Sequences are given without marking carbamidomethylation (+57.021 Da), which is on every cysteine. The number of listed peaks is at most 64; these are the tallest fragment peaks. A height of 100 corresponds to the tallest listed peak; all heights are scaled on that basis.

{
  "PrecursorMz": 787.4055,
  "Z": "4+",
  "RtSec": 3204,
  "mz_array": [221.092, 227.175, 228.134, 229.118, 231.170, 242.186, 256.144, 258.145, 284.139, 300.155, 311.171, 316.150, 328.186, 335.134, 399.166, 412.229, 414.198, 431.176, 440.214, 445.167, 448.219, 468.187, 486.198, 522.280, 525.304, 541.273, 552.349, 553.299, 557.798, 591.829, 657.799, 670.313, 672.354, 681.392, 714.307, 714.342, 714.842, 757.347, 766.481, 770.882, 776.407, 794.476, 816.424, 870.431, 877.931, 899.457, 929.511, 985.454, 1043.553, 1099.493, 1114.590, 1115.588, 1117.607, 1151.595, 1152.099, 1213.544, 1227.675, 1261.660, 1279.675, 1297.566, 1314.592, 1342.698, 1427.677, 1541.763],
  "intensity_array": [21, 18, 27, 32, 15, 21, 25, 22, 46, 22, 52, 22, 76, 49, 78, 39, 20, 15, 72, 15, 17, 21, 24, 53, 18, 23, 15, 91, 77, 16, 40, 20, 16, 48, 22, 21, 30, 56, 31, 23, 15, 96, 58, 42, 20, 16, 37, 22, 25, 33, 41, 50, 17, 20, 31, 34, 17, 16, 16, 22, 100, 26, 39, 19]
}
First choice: KIPNVELPWDSIDVLITNNDLSEEHQK (secure, 99%)
Calculated monoisotopic mass: 3145.5932 Da | Explained intensity: 60% | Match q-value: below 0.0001 | From protein: Glucitol operon repressor (VSAL_I2823, B6EN89) | Residues: 215-241 | Neutral mass: 3145.593 Da
Ion assignments: 242.186 = b2, 258.145 = y2-NH3, 311.171 = int(PNV), 316.150 = int(DSI), 328.186 = int(IDV), 399.166 = int(PWD), 412.229 = y3, 431.176 = int(DSID), 440.214 = int(PNVE), 445.167 = int(TNND), 486.198 = int(PWDS), 541.273 = y4, 552.349 = b5, 553.299 = int(PNVEL), 657.799 = y11++, 670.313 = y5, 681.392 = b6, 714.307 = int(PWDSID), 714.342 = y12++, 714.842 = y12++ isotope, 757.347 = y6, 766.481 = a7, 770.882 = y13++, 794.476 = b7, 870.431 = y7, 877.931 = y15++, 985.454 = y8, 1099.493 = y9, 1213.544 = y10, 1261.660 = b11-H2O, 1279.675 = b11, 1297.566 = y11-NH3, 1314.592 = y11, 1427.677 = y12

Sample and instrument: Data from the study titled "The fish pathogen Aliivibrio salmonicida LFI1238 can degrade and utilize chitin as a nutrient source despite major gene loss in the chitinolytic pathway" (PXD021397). The specimen is from Aliivibrio salmonicida LFI1238. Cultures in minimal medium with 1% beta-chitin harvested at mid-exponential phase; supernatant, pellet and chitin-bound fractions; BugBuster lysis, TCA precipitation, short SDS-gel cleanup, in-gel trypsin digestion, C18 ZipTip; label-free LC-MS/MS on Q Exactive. Recorded for this sample: strain: LFI1238; medium: minimal medium with 1% beta-chitin as sole carbon source; time: mid-exponential phase. The digesting enzyme was trypsin. For these measurements the instrument was Q Exactive and fragmentation was done by HCD.